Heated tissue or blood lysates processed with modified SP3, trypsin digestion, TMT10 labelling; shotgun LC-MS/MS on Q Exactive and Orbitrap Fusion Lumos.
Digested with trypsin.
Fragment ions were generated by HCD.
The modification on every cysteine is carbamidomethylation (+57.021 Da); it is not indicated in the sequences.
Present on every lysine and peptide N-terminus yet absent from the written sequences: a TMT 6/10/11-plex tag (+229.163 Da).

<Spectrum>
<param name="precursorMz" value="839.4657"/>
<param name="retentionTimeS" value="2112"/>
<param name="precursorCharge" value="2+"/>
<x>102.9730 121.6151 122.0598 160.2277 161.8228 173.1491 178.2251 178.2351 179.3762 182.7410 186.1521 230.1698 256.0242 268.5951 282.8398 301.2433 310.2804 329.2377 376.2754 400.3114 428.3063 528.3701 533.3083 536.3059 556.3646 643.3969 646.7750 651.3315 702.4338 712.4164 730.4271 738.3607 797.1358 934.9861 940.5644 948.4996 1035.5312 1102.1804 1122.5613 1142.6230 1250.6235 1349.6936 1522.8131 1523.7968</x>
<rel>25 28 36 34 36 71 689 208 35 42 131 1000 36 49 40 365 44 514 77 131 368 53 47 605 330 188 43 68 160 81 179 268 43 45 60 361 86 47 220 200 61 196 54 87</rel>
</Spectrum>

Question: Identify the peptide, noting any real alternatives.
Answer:
* VVQSSPLSDCK, near certain

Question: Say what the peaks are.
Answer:
230.1698 → whole tag
536.3059 → y2+
329.2377 → b1+
428.3063 → b2+
301.2433 → a1+
948.4996 → y6+
556.3646 → b3+
738.3607 → y4+
1122.5613 → y8+
1142.6230 → b9+
1349.6936 → y10+
643.3969 → b4+
730.4271 → b5+
702.4338 → a5+
400.3114 → a2+
1035.5312 → y7+
712.4164 → b5-H2O+
376.2754 → y1+
651.3315 → y3+
1250.6235 → y9+
940.5644 → b7+
528.3701 → a3+

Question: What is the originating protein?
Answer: Casein kinase 2 subunit alpha' interacting protein (Csnk2a2ip, A0A8I5ZTJ6), residues 262 to 272.

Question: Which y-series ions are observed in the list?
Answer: y1, y2, y3, y4, y6, y7, y8, y9 and y10.

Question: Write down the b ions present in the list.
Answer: b1, b2, b3, b4, b5, b7 and b9.